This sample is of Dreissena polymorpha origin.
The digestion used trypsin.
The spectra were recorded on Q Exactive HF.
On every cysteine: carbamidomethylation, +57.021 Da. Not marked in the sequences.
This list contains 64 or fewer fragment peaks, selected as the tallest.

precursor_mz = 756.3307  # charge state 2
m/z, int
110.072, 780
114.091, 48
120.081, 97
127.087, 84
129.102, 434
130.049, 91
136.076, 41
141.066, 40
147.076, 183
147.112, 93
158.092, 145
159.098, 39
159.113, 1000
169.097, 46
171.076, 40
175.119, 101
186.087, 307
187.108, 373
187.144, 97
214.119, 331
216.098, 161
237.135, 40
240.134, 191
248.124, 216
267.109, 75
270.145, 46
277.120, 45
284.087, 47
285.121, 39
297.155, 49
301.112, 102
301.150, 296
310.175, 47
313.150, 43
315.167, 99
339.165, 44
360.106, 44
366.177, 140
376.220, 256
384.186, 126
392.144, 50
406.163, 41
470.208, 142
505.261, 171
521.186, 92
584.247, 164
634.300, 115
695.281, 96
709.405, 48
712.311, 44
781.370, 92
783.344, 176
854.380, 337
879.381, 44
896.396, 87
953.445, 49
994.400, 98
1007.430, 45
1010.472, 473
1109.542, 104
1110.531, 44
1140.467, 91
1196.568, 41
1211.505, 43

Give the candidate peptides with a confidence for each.
SVNADEDFEEKTQ
Posterior probability: 99%

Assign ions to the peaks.
120.081 -> Imm-F, 130.049 -> y1-NH3, 147.076 -> y1, 159.113 -> a2, 169.097 -> b2-H2O, 187.108 -> b2, 248.124 -> y2, 301.112 -> internal NAD, 301.150 -> b3, 360.106 -> internal DED, 376.220 -> y3, 392.144 -> internal EDF, 406.163 -> internal FEE, 505.261 -> y4, 521.186 -> internal EDFE, 634.300 -> y5, 781.370 -> y6, 879.381 -> y7-NH3, 896.396 -> y7, 1007.430 -> y8-H2O, 1140.467 -> y9, 1211.505 -> y10
Likely also present: VNTSVGVAAQNCYK, 2+, precursor 755.87. Ions: 147.112 -> y1, 214.119 -> b2, 310.175 -> y2, 315.167 -> b3, 470.208 -> y3, 584.247 -> y4, 712.311 -> y5, 783.344 -> y6, 854.380 -> y7, 953.445 -> y8, 1010.472 -> y9, 1109.542 -> y10, 1196.568 -> y11